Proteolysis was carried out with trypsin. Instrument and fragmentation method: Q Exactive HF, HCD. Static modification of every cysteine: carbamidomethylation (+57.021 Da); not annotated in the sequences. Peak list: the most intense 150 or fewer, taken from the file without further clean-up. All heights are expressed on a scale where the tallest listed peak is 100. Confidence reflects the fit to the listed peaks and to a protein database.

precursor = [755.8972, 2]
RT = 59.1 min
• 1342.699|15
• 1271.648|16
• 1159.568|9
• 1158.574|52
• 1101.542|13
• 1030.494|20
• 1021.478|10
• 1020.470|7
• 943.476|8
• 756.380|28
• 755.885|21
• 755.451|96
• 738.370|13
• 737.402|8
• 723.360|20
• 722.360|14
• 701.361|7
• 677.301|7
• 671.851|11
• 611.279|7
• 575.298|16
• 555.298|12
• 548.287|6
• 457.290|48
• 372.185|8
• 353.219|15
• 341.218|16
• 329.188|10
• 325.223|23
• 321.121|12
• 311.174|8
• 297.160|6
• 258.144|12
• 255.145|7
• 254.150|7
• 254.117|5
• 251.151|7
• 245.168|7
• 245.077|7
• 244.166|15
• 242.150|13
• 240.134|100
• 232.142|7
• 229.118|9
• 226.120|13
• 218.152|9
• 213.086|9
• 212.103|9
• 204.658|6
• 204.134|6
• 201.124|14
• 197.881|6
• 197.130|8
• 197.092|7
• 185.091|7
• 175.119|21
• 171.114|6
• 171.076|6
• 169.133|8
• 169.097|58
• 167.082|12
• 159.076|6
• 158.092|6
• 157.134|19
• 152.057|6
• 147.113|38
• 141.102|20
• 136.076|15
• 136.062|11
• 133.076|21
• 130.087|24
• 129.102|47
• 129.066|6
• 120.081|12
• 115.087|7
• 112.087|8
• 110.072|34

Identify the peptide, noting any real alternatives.
PAAIGASLEEDGPRK
Confidence: 99%

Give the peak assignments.
112.087 (R-NH3 immonium), 129.066 (int GA), 129.102 (y1-H2O), 130.087 (y1-NH3), 141.102 (a2), 147.113 (y1), 159.076 (int AS), 169.097 (b2), 171.114 (int IG), 201.124 (int SL), 240.134 (b3), 242.150 (int AIG), 245.077 (int ED), 325.223 (a4), 353.219 (b4), 457.290 (y4), 555.298 (y5-NH3), 671.851 (y13^2+), 701.361 (y6), 943.476 (y8), 1101.542 (y10), 1158.574 (y11), 1159.568 (y11 iso1), 1271.648 (y12), 1342.699 (y13)

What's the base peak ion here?
The ion b3 gives the peak at m/z 240.134; it corresponds to the first 3 residues (PAA), charge 1+.

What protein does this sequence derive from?
Spliceosome associated factor 3, U4/U6 recycling protein (sart-3, Q17430, Caenorhabditis elegans), residues 771 to 785.

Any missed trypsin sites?
The sequence shows 1: after R14.